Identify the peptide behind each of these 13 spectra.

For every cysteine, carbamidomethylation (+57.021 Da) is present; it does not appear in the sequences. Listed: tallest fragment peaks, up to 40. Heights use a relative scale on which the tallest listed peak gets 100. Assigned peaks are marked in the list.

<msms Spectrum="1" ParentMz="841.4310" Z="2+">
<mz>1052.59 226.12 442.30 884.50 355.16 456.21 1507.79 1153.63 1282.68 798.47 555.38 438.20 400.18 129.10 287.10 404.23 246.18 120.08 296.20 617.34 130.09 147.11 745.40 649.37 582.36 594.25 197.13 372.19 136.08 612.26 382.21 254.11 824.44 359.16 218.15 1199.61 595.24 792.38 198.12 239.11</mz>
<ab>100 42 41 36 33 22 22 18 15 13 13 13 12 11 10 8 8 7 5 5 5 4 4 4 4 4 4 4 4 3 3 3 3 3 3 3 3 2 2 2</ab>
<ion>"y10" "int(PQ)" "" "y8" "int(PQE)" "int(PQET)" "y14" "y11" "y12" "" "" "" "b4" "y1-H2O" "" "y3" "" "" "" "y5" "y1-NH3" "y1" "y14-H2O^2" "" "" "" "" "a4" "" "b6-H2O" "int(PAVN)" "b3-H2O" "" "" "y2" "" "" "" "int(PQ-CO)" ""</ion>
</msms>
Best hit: SSPQETPAPAVNVWAK 0.99
Mass error: +0.2 ppm
Intensity explained: 71%
Species: Nematostella vectensis
Observed mass: 1680.847 Da

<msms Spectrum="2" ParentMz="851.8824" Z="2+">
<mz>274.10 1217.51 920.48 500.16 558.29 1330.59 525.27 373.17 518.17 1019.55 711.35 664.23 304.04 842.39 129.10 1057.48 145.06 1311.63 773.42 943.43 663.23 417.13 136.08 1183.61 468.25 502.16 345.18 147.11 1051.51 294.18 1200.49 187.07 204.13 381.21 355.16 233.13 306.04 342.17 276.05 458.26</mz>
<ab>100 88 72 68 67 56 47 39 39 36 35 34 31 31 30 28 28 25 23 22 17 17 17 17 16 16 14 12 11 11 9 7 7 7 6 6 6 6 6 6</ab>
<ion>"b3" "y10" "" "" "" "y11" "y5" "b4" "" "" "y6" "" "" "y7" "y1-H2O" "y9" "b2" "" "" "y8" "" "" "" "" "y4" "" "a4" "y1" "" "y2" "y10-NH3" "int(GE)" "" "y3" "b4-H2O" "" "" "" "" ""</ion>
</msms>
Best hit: SGEVLCNTMWGSSFK 0.99
Mass error: +0.7 ppm
Intensity explained: 53%
Species: Nematostella vectensis
Observed mass: 1701.750 Da

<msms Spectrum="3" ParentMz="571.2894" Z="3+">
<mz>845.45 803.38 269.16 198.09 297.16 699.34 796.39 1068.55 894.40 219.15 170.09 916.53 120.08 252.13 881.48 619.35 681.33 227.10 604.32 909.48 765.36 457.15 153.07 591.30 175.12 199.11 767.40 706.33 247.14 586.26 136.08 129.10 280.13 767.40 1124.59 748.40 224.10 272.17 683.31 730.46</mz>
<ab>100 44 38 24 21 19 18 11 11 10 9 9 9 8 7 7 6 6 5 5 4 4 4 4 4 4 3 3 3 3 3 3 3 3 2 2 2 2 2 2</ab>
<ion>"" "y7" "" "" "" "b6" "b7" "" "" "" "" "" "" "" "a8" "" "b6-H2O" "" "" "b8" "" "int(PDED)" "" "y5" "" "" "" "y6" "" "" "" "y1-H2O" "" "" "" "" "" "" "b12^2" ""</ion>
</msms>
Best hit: IQRGEDPLPDEDLSK 0.90
Mass error: +2.3 ppm
Intensity explained: 27%
Species: Nematostella vectensis
Observed mass: 1710.846 Da

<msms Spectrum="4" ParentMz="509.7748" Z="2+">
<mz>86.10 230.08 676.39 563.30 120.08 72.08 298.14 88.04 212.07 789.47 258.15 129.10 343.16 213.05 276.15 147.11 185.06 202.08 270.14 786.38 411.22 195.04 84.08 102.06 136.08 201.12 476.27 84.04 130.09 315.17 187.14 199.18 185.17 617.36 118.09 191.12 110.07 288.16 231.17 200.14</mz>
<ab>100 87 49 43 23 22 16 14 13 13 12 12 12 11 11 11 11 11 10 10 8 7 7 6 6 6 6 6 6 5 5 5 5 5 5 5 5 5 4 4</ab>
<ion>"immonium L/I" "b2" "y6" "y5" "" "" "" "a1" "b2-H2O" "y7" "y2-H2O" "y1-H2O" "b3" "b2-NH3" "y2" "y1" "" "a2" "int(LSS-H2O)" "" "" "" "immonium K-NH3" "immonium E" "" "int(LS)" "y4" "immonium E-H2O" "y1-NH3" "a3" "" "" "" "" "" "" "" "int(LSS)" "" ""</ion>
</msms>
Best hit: DNILSSIEK 0.99
Mass error: +0.8 ppm
Intensity explained: 76%
Species: Nematostella vectensis
Observed mass: 1017.535 Da

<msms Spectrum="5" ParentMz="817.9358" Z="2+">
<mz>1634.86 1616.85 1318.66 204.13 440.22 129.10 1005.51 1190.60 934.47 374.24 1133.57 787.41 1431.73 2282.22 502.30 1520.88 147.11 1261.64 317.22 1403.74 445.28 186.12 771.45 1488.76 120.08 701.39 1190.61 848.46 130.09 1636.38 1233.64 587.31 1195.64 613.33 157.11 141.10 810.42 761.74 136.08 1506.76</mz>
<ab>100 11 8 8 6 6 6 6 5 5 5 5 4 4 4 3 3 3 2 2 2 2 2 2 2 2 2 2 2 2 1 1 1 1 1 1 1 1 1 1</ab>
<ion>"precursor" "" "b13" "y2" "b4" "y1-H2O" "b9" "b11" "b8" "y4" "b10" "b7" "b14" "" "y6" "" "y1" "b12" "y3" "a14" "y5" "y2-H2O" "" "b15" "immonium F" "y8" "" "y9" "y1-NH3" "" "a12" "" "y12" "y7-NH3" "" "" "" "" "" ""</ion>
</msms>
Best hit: RPADFTVFAQGAGLGK 0.99
Mass error: -0.4 ppm
Intensity explained: 86%
Species: Nematostella vectensis
Observed mass: 1633.857 Da

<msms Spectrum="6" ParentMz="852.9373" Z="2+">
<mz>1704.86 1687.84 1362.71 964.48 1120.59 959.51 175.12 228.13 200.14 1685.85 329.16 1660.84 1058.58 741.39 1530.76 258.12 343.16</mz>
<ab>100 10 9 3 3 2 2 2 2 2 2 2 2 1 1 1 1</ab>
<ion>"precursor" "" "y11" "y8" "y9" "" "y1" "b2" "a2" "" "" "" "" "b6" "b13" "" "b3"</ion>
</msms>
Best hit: NLDIERPSYTNLNR 0.90
Mass error: +0.6 ppm
Intensity explained: 86%
Species: Nematostella vectensis
Observed mass: 1703.860 Da

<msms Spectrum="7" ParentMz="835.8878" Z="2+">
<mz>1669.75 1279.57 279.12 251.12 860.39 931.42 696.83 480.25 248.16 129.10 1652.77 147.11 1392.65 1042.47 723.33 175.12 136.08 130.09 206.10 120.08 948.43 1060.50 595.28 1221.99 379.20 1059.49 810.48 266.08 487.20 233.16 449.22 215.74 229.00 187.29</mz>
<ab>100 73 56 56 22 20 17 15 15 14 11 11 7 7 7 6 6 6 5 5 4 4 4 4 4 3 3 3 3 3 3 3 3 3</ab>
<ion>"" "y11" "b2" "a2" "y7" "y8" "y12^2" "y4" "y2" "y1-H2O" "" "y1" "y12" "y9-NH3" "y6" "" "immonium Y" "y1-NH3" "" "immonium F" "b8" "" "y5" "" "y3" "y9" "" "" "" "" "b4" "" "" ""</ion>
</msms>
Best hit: MFIGYQAHQDTMTK 0.99
Mass error: +1.1 ppm
Intensity explained: 70%
Observed mass: 1669.761 Da

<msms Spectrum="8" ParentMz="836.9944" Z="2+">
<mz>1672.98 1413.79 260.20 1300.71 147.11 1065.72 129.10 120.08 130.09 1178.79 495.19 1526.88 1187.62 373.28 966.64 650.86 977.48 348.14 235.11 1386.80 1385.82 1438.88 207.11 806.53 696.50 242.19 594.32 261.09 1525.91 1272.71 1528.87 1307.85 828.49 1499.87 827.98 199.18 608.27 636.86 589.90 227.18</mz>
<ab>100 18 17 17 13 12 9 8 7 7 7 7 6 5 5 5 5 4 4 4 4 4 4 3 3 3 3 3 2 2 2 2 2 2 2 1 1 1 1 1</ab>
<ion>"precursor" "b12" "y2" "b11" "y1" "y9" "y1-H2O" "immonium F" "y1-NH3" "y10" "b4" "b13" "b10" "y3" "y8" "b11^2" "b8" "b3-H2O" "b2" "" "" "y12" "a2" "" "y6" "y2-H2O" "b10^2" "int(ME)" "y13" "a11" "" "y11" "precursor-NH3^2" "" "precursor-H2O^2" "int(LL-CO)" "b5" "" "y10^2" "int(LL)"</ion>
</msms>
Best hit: FSMEIVNRPLLILK 0.99
Mass error: -0.2 ppm
Intensity explained: 95%
Species: Nematostella vectensis
Observed mass: 1671.974 Da

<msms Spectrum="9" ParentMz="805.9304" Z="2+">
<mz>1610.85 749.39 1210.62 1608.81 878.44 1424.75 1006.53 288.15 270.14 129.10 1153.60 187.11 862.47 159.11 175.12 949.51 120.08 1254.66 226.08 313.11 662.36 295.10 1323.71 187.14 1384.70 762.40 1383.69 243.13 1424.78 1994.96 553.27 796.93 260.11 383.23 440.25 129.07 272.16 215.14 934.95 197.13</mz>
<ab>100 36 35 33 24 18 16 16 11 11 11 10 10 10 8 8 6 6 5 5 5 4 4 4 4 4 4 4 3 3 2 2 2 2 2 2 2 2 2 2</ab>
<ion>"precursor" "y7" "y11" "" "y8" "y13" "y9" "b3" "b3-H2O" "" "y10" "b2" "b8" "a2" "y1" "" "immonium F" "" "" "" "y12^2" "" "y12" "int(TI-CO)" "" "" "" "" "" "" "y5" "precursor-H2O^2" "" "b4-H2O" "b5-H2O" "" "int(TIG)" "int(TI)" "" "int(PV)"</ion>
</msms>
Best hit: SVTIGFKEPVGTYGR 0.99
Mass error: -0.1 ppm
Intensity explained: 77%
Observed mass: 1609.846 Da

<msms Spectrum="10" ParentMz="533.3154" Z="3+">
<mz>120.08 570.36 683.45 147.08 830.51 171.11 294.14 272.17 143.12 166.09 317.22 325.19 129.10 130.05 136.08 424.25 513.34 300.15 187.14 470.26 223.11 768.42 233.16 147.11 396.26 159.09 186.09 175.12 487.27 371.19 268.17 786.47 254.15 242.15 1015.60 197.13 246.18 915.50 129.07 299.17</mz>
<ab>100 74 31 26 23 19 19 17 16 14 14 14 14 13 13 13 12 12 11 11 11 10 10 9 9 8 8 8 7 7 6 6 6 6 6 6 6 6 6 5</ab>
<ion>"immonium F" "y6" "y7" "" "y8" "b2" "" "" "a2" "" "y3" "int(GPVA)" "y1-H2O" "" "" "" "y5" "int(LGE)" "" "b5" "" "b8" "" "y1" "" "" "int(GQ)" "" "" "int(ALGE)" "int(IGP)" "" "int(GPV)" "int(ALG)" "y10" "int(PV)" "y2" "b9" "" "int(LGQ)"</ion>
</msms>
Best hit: VALGELGQFIGPVAVK 0.99
Mass error: +0.3 ppm
Intensity explained: 69%
Species: Nematostella vectensis
Observed mass: 1596.924 Da

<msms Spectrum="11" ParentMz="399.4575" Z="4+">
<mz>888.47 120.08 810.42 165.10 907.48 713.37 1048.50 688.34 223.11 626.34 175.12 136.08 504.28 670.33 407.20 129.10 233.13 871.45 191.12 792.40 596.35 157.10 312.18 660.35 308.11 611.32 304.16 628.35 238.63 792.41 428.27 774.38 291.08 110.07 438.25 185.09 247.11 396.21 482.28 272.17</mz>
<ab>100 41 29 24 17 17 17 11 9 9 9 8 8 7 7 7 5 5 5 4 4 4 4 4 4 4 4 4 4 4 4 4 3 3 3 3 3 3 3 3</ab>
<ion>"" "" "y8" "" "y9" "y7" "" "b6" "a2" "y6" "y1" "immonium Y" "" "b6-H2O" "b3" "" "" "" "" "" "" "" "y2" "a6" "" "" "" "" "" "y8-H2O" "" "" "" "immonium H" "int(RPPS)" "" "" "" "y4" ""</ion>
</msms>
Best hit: SYRPPSPPSGSGLHR 0.99
Mass error: -0.2 ppm
Intensity explained: 35%
Species: Nematostella vectensis
Observed mass: 1593.801 Da

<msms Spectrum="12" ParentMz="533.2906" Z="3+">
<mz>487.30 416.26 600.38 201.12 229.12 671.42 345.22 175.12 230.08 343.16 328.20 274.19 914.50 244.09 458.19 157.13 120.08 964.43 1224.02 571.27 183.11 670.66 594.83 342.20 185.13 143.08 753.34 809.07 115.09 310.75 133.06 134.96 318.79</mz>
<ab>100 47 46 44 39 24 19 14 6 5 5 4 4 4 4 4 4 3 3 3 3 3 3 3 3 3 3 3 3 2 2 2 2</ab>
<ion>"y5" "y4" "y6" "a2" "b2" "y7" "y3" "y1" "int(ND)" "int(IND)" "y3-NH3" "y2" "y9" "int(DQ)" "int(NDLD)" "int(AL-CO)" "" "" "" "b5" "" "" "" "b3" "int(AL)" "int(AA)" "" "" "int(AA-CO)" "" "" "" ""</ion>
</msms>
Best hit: DLINDLDQALAAAVR 0.99
Mass error: +1.8 ppm
Intensity explained: 92%
Species: Nematostella vectensis
Observed mass: 1596.850 Da

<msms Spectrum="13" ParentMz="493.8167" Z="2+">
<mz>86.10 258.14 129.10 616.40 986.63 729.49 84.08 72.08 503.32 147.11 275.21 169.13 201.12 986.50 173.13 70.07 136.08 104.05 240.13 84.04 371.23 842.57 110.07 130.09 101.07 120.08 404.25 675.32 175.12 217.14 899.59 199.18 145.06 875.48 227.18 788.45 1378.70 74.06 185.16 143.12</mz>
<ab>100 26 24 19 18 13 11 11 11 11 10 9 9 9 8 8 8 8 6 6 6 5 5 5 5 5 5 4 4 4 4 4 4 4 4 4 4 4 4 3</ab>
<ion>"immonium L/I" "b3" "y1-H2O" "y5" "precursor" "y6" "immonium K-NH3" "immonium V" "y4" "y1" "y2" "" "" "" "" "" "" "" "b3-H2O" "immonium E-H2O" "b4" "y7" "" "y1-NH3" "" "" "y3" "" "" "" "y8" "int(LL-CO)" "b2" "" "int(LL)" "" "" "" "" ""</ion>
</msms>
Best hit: SGLLLVEKK 0.99
Mass error: +1.7 ppm
Intensity explained: 74%
Species: Nematostella vectensis
Observed mass: 985.619 Da

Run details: The sample was obtained from Nematostella vectensis. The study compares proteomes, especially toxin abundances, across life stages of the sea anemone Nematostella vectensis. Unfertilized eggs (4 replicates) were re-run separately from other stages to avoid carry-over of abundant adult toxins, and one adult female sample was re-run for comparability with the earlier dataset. enzyme=trypsin. Acquired on Q Exactive. Multiply charged fragments may be listed at their singly charged m/z, since the data were charge-deconvoluted.